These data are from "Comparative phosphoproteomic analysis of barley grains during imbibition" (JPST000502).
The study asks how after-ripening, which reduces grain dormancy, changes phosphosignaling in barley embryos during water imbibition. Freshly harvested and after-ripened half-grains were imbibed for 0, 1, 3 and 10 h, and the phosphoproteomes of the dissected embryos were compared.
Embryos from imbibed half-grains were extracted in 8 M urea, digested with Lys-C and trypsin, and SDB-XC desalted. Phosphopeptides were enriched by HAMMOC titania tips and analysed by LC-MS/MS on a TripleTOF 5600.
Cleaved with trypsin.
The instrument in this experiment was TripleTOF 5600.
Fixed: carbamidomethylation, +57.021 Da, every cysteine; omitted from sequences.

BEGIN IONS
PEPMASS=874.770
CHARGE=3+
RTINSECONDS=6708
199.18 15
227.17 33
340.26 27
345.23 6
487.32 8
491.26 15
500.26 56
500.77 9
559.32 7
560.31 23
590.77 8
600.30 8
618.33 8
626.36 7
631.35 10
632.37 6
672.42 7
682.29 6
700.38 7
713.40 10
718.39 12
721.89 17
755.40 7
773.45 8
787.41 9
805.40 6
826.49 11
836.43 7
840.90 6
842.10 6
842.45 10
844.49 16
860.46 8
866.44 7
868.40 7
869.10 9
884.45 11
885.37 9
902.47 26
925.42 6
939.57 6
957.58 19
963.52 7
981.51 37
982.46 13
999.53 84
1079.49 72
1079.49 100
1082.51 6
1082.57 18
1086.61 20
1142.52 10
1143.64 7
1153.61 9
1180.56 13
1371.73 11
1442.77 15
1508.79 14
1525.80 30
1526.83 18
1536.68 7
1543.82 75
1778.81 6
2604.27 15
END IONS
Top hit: LILFGGATALEGNNATPPS[+79.9663]SAGSAGIR (low, 55%); LILFGGATALEGNNATPPSS[+79.9663]AGSAGIR (low, 45%)
Too few site-determining ions to place the modification firmly.
Ion assignments, assuming the first:
a2: 199.18
b2: 227.17
b3: 340.26
y3: 345.23
b4: 487.32
y11-H3PO4^2: 491.26
y6: 560.31
y12^2: 590.77
y7: 631.35
b7: 672.42
y8-H2O: 700.38
y8: 718.39
b8: 773.45
y9-H3PO4: 787.41
b9-H2O: 826.49
precursor-H3PO4^3: 842.10
b9: 844.49
precursor-NH3^3: 869.10
y10-H3PO4: 884.45
y9: 885.37
y19^2: 925.42
b10-H2O: 939.57
b10: 957.58
y11-H3PO4: 981.51
y11: 1079.49
y12-H3PO4: 1082.57
b11: 1086.61
b12: 1143.64
y13-H3PO4: 1153.61
y12: 1180.56
b14: 1371.73
b15: 1442.77
b16-H2O: 1525.80
y16: 1536.68
b16: 1543.82
y18: 1778.81